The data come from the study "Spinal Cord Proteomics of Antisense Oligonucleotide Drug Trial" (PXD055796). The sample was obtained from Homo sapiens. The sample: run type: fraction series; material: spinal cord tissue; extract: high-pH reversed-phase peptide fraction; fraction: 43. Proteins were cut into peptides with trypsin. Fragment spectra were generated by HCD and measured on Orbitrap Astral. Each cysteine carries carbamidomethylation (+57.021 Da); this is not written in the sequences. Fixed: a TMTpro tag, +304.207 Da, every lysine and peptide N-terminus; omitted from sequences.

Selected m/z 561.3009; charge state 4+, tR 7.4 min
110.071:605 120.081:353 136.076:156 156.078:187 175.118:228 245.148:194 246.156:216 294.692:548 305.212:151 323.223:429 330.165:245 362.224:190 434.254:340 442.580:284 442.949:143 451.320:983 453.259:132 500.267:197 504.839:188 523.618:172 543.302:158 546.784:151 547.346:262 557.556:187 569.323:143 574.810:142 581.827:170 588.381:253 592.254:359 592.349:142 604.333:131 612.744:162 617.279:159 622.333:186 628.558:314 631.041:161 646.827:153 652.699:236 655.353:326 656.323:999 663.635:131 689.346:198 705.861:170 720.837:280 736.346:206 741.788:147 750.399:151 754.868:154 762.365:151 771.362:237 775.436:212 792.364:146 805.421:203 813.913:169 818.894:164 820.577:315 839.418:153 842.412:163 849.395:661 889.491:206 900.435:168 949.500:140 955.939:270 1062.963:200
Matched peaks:
451.320,y1 +K
588.381,y2 +H
294.692,y2^2
655.353,y8^2
434.254,b1 +E
547.346,b2 +L
805.421,b4 +EE
839.418,y11-H2O^2
110.071,imm H
305.212,whole tag
Sequence: ELEEQLENETLHK, carrying a sodium ion in place of a proton (+21.982 Da) at an undetermined site (prob. 90%)
Taxon: Homo sapiens
Measured neutral mass: 2241.174 Da